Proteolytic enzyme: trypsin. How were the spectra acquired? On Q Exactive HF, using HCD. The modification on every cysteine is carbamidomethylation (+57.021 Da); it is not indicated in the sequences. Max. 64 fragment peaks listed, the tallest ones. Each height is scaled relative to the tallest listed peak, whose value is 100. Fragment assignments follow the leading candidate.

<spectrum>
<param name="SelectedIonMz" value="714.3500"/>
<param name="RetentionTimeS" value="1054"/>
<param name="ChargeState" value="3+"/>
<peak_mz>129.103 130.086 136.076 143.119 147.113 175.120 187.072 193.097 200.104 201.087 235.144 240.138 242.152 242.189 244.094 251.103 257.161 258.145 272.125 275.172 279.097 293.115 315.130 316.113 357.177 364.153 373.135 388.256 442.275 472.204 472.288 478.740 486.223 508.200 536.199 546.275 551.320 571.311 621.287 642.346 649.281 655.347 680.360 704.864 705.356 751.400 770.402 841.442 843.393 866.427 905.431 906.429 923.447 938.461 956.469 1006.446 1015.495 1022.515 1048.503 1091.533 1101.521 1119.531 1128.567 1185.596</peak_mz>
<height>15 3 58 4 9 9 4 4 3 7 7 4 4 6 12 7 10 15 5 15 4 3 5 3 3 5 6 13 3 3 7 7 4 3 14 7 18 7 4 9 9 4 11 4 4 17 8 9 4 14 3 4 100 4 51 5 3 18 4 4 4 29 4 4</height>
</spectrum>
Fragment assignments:
923.447  y_8
136.076  imm Y
956.469  b_10
1119.531  b_11
551.320  y_4
1022.515  y_9
751.400  y_6
258.145  y_2-NH3
275.172  y_2
129.103  y_1-H2O
866.427  y_7
388.256  y_3
244.094  int. GAD
680.360  y_5
257.161  y_2-H2O
841.442  b_9
642.346  b_6
147.113  y_1
770.402  b_8
571.311  b_5
251.103  int. DY-CO
478.740  b_10++
201.087  int. EA
242.189  b_2
373.135  int. GDAE
315.130  int. AGAD
364.153  int. AEY
272.125  int. AEA
1091.533  a_11
1101.521  b_11-H2O
242.152  int. IQ
187.072  int. AD
906.429  y_8-NH3
279.097  int. DY
938.461  b_10-H2O
200.104  int. AAG
905.431  y_8-H2O
316.113  int. DAE
130.086  y_1-NH3
293.115  int. EY
Candidate sequences: {"LKEAEAAGADYVGDAEYIQK": 0.99}
Precursor error: -2.0 ppm
Cleavages seen: 15 of 19
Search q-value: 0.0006
Observed mass: 2140.028 Da